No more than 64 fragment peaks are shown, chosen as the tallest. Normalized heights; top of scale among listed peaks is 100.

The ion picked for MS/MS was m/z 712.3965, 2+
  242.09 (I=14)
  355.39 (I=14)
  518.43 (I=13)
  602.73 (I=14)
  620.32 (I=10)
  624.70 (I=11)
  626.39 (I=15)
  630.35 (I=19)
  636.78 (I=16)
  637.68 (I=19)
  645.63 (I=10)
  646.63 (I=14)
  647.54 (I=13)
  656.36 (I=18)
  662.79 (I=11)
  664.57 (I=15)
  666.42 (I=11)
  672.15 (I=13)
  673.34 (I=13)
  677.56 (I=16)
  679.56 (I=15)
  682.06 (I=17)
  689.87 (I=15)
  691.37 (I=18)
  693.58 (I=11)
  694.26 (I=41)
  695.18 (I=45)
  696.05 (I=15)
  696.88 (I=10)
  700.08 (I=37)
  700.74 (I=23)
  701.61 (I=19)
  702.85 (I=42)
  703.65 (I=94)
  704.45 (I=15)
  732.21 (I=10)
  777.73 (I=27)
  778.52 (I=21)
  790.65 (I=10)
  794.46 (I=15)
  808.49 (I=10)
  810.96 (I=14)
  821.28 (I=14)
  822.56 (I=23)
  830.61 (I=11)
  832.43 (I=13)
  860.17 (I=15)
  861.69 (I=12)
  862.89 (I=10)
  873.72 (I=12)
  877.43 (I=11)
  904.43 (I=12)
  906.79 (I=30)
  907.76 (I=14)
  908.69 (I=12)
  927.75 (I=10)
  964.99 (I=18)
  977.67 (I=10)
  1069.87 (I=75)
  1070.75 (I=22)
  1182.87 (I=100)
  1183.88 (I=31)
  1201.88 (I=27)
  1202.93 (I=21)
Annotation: 355.39 -> b3, 518.43 -> b4, 703.65 -> parent-H2O++, 777.73 -> y7, 794.46 -> b6, 906.79 -> y8, 1069.87 -> y9, 1070.75 -> y9 M+1, 1182.87 -> y10, 1183.88 -> y10 M+1
Rank 1: LQIYEFLDALAK
Probability: 99%
Modified residues: none
Calculated mass: 1422.7759 Da
Error: +1.8 ppm
Matched intensity: 32%
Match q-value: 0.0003
Neutral mass: 1422.778 Da

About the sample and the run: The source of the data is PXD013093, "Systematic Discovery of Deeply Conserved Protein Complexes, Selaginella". Sample from Selaginella moellendorffii. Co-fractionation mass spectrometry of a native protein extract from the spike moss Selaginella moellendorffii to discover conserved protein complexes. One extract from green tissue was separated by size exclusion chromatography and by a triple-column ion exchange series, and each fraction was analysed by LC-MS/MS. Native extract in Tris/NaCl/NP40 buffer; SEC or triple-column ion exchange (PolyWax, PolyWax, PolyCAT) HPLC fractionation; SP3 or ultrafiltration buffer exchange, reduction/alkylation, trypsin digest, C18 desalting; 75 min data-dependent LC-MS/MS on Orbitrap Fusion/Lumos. Conditions of this sample: run type: fraction series; material: green tissue; extract: native protein extract, size exclusion chromatography; fraction: SEC fraction 04. Protein digestion was performed with trypsin. For these measurements the instrument was Orbitrap Fusion Lumos. Fragment m/z values are accurate only to about 0.5.